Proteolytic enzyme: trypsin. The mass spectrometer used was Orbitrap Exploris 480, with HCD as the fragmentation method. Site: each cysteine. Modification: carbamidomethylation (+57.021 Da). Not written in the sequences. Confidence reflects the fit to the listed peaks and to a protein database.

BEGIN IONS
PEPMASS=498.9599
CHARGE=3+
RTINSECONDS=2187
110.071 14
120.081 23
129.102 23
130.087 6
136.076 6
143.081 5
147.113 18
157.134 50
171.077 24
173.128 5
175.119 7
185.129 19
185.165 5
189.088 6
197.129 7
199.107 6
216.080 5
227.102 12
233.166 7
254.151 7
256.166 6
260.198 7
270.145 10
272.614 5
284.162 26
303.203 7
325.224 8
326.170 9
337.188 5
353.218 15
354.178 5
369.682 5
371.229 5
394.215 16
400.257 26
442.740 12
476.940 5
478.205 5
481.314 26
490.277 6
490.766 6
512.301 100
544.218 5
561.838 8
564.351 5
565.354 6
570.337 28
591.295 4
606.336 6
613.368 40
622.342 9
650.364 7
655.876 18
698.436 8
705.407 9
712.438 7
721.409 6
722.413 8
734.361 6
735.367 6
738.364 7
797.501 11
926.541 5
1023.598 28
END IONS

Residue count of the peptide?
Peptide length = 14 residues.

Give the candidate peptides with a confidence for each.
1) ALSTVPEVKPQGLR, probability 99%

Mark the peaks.
m/z 157.13: a2
m/z 175.12: y1
m/z 185.13: b2
m/z 254.15: b3-H2O
m/z 325.22: int(VKP)
m/z 326.17: int(VPE)
m/z 512.30: y9++
m/z 561.84: y10++
m/z 570.34: y5
m/z 655.88: y12++
m/z 698.44: y6
m/z 797.50: y7
m/z 926.54: y8
m/z 1023.60: y9

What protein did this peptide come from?
NK-tumor recognition protein (Nktr, P30415), residues 1241 to 1254.